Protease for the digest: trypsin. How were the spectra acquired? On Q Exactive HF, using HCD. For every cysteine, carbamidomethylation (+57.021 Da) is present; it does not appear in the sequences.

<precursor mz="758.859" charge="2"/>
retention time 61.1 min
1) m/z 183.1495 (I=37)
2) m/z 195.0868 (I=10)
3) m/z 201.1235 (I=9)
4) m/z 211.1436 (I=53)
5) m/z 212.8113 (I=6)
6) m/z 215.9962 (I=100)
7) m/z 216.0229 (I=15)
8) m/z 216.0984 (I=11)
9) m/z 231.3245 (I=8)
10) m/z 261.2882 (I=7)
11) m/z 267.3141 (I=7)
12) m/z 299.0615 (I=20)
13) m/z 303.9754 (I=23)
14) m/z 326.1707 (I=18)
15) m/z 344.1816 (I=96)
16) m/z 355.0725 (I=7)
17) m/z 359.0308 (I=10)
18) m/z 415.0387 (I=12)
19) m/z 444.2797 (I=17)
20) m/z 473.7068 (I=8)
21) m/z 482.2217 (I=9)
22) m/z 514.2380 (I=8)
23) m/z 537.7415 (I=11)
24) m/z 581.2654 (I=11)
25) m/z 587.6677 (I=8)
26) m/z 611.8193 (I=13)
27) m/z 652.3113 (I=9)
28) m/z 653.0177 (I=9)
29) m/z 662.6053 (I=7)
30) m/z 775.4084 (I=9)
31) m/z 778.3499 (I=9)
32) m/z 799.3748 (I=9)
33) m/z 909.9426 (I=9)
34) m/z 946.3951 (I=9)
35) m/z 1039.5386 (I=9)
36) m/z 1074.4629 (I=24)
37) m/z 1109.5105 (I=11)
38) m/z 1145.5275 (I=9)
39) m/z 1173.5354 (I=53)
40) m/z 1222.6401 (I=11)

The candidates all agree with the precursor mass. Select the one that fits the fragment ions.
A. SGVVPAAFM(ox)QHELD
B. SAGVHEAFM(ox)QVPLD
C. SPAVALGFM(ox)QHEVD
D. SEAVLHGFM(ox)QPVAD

It's B: SAGVHEAFM(ox)QVPLD. Matched b and y ions per candidate: 0 for A, 10 for B, 0 for C and 0 for D.

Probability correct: 99%
Matched peaks: 216.0984 (b3) | 326.1707 (y3-H2O) | 344.1816 (y3) | 473.7068 (b9++) | 537.7415 (b10++) | 581.2654 (b6) | 652.3113 (b7) | 799.3748 (b8) | 946.3951 (b9) | 1074.4629 (b10) | 1173.5354 (b11)